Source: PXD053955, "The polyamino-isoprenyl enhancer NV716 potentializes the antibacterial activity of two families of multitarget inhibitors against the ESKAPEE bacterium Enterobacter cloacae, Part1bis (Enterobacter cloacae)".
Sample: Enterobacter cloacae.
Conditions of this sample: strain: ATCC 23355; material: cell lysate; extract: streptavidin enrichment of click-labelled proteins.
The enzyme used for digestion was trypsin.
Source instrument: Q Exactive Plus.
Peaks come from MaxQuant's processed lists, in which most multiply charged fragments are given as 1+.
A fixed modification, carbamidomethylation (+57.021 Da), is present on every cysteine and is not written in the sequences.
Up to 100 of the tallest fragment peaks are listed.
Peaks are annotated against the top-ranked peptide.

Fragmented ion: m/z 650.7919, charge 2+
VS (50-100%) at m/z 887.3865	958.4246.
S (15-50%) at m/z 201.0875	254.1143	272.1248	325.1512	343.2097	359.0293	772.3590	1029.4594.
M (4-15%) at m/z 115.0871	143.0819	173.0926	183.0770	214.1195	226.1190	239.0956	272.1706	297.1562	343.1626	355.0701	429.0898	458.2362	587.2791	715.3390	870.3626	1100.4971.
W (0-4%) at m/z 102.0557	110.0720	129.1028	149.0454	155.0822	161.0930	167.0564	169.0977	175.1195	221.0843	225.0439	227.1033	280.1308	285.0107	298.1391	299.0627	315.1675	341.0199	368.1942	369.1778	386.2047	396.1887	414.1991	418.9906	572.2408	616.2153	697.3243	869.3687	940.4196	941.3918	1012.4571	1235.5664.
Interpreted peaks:
mz,ion
175.12,y1 +R
272.17,y2 +P
343.21,y3 +A
458.24,y4 +D
587.28,y5 +E
715.34,y6 +Q
772.36,y7 +G
887.39,y8 +N(+0.98)
958.42,y9 +A
1029.46,y10 +A
1100.50,y11 +A
201.09,b2 +EA
272.12,b3 +A
343.16,b4 +A
414.20,b5 +A
697.32,y6-H2O
869.37,y8-H2O
870.36,y8-NH3
940.42,y9-H2O
941.39,y9-NH3
183.08,b2-H2O
254.11,b3-H2O
325.15,b4-H2O
396.19,b5-H2O
102.06,a1
173.09,a2
315.17,a4
386.20,a5
115.09,int(AA-CO)
143.08,int(AA)
169.10,int(AP)
214.12,int(AAA)
Call: EAAAAN(+0.98)GQEDAPR, probability 0.99
Elemental formula: C51H81N17O23 | Monoisotopic mass: 1299.5691 Da | Share of listed intensity explained: 81% | Backbone bonds with an ion: 11 of 12 | Protein: RNA chaperone ProQ (proQ, A0ABD0BR87) | Position in protein: 123-135 | Protein's organism: Enterobacter cloacae